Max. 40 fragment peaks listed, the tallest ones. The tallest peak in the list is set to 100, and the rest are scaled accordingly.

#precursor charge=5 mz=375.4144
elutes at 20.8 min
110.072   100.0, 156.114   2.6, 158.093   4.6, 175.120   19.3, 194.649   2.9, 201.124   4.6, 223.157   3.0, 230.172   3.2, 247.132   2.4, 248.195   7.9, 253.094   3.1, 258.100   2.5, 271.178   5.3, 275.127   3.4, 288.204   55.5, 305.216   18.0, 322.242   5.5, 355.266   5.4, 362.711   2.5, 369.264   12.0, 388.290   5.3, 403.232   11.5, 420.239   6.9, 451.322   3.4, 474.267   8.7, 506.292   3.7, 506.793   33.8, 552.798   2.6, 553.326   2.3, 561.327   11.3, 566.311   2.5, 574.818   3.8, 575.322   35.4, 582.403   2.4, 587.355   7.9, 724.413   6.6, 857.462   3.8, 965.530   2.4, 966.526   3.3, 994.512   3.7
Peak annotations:
175.120: y1 +R
288.204: y2 +L
403.232: y3 +D
474.267: y4 +A
587.355: y5 +I
724.413: y6 +H
362.711: y6++
369.264: b1++ +[+304.2071]-K[+304.2071]
506.793: b3++ +C[+57.0215]D
575.322: b4++ +H
158.093: y1-NH3
271.178: y2-NH3
247.132: HH-CO internal
253.094: DH internal
275.127: HH internal
110.072: immonium H
305.216: whole tag
Peptide matches:
#1 [+304.2071]-K[+304.2071]C[+57.0215]DHHIADLR: very strong
Calculated mass: 1872.0285 Da
Precursor mass error: +3.8 ppm
From protein: Growth arrest-specific protein 7 (Gas7, Q60780)
Protein positions: 262-271
Species: Mus musculus
Observed mass: 1872.036 Da

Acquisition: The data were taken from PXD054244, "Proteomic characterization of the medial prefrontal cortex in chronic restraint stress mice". The sample originates from Mus musculus. Experimental condition: material: medial prefrontal cortex. Digestion was done with trypsin. MS/MS acquired on Orbitrap Fusion Lumos.